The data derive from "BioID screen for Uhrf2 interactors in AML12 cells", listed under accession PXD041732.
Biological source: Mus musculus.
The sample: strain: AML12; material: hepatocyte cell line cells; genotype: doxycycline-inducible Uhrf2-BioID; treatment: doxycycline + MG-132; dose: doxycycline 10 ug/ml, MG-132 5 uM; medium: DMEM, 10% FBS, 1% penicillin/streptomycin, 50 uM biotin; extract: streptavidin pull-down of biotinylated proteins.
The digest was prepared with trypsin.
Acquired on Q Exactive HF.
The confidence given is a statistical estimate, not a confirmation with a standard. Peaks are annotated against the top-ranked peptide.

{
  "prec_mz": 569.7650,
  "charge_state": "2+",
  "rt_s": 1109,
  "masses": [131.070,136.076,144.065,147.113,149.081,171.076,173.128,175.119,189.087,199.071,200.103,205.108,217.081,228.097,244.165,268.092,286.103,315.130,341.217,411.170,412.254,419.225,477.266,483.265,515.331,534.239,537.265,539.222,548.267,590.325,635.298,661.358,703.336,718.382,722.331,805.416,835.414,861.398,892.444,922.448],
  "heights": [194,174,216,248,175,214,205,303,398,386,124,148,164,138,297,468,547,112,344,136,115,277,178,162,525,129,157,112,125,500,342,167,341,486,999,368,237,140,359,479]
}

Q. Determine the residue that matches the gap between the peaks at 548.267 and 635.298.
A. The peaks are 87.031 apart, matching serine (S) with residue mass 87.032.

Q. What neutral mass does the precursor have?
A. Evaluating 2 × (m/z − 1.00728) gives 1137.515 Da.

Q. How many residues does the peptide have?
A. Residue count: 11.

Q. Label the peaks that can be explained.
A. {"y1": 147.113, "a2": 189.087, "b2-H2O": 199.071, "b2": 217.081, "b3-H2O": 286.103, "y4": 419.225, "y5": 548.267, "y6": 635.298, "y7": 722.331, "y8": 835.414, "y9": 922.448}

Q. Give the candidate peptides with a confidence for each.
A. DTSLSSEGNTK
Probability: 0.99
Another precursor seems to contribute: SGTSSGAGGSITR/2 at m/z 569.28, with y1 175.119, y6 590.325, y7 661.358, y8 718.382, y9 805.416, y10 892.444